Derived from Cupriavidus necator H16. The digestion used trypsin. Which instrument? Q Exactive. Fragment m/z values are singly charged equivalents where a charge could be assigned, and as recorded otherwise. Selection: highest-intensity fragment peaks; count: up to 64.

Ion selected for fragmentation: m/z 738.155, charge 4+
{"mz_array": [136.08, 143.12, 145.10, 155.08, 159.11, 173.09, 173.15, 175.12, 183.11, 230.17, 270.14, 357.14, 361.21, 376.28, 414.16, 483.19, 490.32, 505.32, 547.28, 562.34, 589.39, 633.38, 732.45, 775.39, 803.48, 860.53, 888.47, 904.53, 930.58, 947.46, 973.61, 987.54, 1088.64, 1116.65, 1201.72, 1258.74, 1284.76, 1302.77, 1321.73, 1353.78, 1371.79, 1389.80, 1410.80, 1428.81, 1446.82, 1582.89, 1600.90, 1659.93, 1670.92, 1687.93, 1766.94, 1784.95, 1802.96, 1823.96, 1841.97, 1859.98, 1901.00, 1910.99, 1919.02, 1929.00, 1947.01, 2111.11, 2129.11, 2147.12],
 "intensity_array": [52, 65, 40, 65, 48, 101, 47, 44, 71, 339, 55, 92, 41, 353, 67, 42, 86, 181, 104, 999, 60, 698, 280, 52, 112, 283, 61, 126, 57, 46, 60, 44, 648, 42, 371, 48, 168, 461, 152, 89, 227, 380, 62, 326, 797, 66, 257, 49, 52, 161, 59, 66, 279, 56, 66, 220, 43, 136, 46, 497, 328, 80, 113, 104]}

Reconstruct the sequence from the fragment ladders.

The precursor is at m/z 738.155, its charge is 4+, and its neutral mass is 2948.591 Da.

With water plus a proton (19.018) as the starting point, the y ladder from the C-terminus reads:
y1 376.28: +357.26 = K(+229.16)
y2 505.32: +129.04 = E
y3 562.34: +57.02 = G
y4 633.38: +71.04 = A
y5 732.45: +99.07 = V
y6 803.48: +71.03 = A
y7 904.53: +101.05 = T
The last y ion falls 2045.07 short of MH+, which corresponds to a stretch of undetermined residues

The b series is read from the N-terminus and starts from a proton (1.007):
b? 860.53: +859.52 = a stretch of undetermined residues
b? 973.61: +113.08 = L/I
b? 1088.64: +115.03 = D
b? 1201.72: +113.08 = L/I
b? 1302.77: +101.05 = T
b? 1389.80: +87.03 = S
b? 1446.82: +57.02 = G
b? 1600.90: +154.08 = a gap that fits G + P (order open)
b? 1687.93: +87.03 = S
b? 1802.96: +115.03 = D
b? 1859.98: +57.02 = G
b? 1947.01: +87.03 = S
b? 2147.12: +200.11 = a gap that fits L/I + S, or T + V (order open)

Joining the ladders at b 1947.01 and y 904.53: 99.07 = V

Partial sequence: [859.52 Da]LDLTSG[154.08 Da]SDGSVTAVAGEK(+229.16). Leu and Ile weigh the same, so both are written L.

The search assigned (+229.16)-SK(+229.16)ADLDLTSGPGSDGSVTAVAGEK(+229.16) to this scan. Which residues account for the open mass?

The gap of 859.52 is (+229.16)-SK(+229.16)AD, calculated 859.517.
The gap of 154.08 is PG, calculated 154.074.
Its calculated mass is 2948.591 Da, and the precursor gives 2948.591.

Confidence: 98%
Fragment assignments:
int TA-CO: 145.10
int GP: 155.08
int TA: 173.09
whole tag: 230.17
int PGSD: 357.14
y1: 376.28
int PGSDG: 414.16
y2: 505.32
y3: 562.34
y4: 633.38
y5: 732.45
y6: 803.48
b4: 860.53
y7: 904.53
b5: 973.61
b6: 1088.64
b7: 1201.72
b8-H2O: 1284.76
b8: 1302.77
b9-H2O: 1371.79
b9: 1389.80
b10-H2O: 1428.81
b10: 1446.82
b12-H2O: 1582.89
b12: 1600.90
a13: 1659.93
b13: 1687.93
b14-H2O: 1784.95
b14: 1802.96
b15-H2O: 1841.97
b15: 1859.98
a16: 1919.02
b16-H2O: 1929.00
b16: 1947.01
b18-H2O: 2129.11
b18: 2147.12